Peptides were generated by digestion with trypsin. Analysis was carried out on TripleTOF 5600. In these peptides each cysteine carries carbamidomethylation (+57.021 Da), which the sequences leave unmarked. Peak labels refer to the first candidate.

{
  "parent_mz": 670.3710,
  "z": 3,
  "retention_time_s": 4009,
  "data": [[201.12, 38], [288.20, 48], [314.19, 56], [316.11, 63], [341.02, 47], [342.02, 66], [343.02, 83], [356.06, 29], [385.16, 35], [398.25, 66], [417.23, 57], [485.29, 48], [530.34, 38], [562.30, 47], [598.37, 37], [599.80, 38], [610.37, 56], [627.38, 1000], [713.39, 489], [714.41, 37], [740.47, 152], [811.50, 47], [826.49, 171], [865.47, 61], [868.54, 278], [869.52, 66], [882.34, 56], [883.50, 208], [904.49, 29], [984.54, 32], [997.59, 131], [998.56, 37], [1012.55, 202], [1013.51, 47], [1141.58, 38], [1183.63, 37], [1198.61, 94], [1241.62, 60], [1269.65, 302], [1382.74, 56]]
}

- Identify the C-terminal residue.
  The residue is arginine (R).

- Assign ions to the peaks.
  y5^2+: 314.19
GEE internal: 316.11
b3: 398.25
b4: 485.29
y4: 530.34
b10-H2O^2+: 562.30
b5: 598.37
b11^2+: 599.80
y5-NH3: 610.37
y5: 627.38
b6: 713.39
y6: 740.47
y7: 811.50
b7: 826.49
y8: 868.54
b8: 883.50
a9: 984.54
b9: 1012.55
b10: 1141.58
y11: 1183.63
b11: 1198.61
b12: 1269.65
b13: 1382.74

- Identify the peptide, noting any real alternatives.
  RLQSLDLGEEGAIPLEIR
Est. probability: 0.99
Also possible: n/a

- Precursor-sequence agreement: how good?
  m/z (calc) = 670.3724; error = -2.1 ppm.